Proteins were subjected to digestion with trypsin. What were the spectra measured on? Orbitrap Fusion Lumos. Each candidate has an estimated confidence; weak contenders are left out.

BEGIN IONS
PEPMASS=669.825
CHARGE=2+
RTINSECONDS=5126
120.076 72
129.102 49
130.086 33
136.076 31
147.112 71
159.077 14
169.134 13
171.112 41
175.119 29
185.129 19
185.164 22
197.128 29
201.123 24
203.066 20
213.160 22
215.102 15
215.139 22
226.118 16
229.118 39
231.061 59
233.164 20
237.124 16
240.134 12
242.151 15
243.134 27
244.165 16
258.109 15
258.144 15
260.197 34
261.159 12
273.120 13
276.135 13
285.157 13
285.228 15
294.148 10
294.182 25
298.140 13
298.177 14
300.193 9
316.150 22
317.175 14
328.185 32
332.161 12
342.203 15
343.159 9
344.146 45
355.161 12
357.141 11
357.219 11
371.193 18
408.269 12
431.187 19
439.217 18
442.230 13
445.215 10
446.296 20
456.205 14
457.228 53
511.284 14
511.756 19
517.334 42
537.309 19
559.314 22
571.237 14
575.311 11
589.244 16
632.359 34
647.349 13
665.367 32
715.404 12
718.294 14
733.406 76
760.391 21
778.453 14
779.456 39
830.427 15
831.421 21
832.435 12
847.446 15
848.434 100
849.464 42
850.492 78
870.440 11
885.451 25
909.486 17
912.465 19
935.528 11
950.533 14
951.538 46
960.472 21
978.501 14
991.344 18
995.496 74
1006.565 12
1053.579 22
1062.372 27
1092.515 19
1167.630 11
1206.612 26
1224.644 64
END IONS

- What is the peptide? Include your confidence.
  DDLFDTN[+0.9840]ASVIK
Confidence: secure

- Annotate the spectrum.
  147.11 y1, 260.20 y2, 446.30 y4, 517.33 y5, 632.36 y6, 733.41 y7, 848.43 y8, 995.50 y9, 231.06 b2, 344.15 b3, 129.10 y1-H2O, 130.09 y1-NH3, 830.43 y8-H2O, 203.07 a2, 316.15 a3, 240.13 internal ASV-H2O, 258.14 internal ASV, 300.19 internal SVI

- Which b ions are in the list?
  b2 and b3.

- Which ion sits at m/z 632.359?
  Assignment for m/z 632.359: y6, i.e. the last 6 residues (NASVIK), charge 1+.